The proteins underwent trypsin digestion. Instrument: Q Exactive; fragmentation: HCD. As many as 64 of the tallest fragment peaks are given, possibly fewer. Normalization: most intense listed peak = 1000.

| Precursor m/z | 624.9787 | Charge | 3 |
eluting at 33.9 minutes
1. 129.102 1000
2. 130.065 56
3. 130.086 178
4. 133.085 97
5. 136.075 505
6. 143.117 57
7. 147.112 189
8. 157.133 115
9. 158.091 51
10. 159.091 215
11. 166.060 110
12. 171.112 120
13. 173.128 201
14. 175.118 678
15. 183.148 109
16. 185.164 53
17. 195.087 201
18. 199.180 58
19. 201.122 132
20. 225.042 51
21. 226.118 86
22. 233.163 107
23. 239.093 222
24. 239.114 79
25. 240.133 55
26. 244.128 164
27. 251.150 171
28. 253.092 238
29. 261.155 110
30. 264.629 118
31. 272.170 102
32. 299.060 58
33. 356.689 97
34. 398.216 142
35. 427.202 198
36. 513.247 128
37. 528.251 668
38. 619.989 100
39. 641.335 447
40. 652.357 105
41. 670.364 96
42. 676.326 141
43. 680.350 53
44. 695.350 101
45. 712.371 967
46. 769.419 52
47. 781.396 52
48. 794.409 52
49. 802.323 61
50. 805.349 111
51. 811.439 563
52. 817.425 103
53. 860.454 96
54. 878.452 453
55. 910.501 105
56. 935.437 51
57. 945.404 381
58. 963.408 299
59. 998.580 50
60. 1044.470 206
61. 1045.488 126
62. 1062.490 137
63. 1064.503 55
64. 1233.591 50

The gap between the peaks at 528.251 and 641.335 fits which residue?
Delta = 113.084; match: leucine or isoleucine (L/I) (residue mass 113.084).

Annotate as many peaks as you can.
y1 +R 175.118, y3 +HD 427.202, y4 +T 528.251, y4++ 264.629, y5 +I 641.335, y6 +A 712.371, y6++ 356.689, y7 +V 811.439, y8 +V 910.501, b2 +FL 261.155, b3 +H 398.216, b4 +D 513.247, b6 +YE 805.349, b8 +GT 963.408, b9 +V 1062.490, y1-NH3 158.091, y6-NH3 695.350, y7-NH3 794.409, b8-H2O 945.404, b9-H2O 1044.470, a2 233.163, int VA-CO 143.117, int VA 171.112, int TV-CO 173.128, int TV 201.122, int TH 239.114, int LH 251.150, int HD 253.092, immonium Y 136.075

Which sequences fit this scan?
FLHDYEGTVVAITHDR [confident]